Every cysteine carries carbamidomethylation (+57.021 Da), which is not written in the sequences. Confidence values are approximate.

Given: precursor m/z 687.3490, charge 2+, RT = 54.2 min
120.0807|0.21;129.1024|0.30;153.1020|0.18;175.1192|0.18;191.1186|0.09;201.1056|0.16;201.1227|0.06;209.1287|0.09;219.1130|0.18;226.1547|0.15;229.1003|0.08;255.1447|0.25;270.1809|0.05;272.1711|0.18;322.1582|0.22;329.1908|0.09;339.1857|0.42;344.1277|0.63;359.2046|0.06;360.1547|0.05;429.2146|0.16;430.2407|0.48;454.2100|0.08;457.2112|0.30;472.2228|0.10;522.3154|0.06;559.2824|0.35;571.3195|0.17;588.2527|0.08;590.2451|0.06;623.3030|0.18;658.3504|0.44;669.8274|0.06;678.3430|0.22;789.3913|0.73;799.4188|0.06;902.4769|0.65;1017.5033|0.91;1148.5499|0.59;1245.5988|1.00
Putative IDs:
1. KPMDLMVEASPR, probability 99%
Mods: none
Molecular formula: C58H100N16O18S2
Monoisotopic mass: 1372.6843 Da
Neutral mass: 1372.683 Da
What each peak is:
175.1192: y1
201.1056: int PM-CO
209.1287: b2-NH3
226.1547: b2
229.1003: int PM
255.1447: y2-NH3
272.1711: y2
339.1857: b3-H2O
344.1277: int PMD
359.2046: y3
430.2407: y4
454.2100: b4-H2O
457.2112: int PMDL
472.2228: b4
559.2824: y5
588.2527: int PMDLM
623.3030: y11^2
658.3504: y6
678.3430: prec-H2O^2
789.3913: y7
902.4769: y8
1017.5033: y9
1148.5499: y10
1245.5988: y11

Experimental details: Material from Homo sapiens was analysed. The experiment used HCD for fragmentation.